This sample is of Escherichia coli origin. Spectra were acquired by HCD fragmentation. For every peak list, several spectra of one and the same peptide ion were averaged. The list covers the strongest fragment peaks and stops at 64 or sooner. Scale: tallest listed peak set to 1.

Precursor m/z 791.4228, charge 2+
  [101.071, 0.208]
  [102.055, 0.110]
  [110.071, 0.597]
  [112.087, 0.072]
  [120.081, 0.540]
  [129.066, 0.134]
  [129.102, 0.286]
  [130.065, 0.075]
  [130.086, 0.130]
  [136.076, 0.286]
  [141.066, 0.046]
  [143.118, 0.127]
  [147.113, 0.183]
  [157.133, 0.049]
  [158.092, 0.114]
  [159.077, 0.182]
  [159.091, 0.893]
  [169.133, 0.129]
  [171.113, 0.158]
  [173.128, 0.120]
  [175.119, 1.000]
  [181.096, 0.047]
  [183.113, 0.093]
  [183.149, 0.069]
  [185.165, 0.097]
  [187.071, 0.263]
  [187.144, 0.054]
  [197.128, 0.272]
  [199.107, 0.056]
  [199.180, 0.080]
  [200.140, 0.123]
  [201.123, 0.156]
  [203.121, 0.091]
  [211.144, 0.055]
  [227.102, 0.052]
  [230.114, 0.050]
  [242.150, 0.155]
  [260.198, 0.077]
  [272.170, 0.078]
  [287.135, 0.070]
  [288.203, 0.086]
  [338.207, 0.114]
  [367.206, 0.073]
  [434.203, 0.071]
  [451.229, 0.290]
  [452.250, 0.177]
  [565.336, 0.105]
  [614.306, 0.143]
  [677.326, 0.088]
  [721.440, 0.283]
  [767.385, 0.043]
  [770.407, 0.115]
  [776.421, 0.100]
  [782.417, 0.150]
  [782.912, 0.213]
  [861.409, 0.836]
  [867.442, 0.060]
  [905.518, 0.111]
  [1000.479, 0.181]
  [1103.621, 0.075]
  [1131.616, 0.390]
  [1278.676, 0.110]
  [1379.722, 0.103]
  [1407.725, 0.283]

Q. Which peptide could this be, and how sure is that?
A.
1. Q(-17.03)LLNLRPSPEFER (very high)

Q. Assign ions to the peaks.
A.
imm E 102.06
imm R-NH3 112.09
imm F 120.08
y1-NH3 158.09
y1 175.12
a2 197.13
PE-CO internal 199.11
PE internal 227.10
y2-NH3 287.14
b3 338.21
y3-NH3 434.20
y3 451.23
b4 452.25
b5 565.34
y10-NH3²⁺ 614.31
y5 677.33
b6 721.44
precursor-H2O²⁺ 782.42
precursor-NH3²⁺ 782.91
y7 861.41
b8 905.52
y8-NH3 1000.48
a10 1103.62
b10 1131.62
b11 1278.68
a12 1379.72
b12 1407.73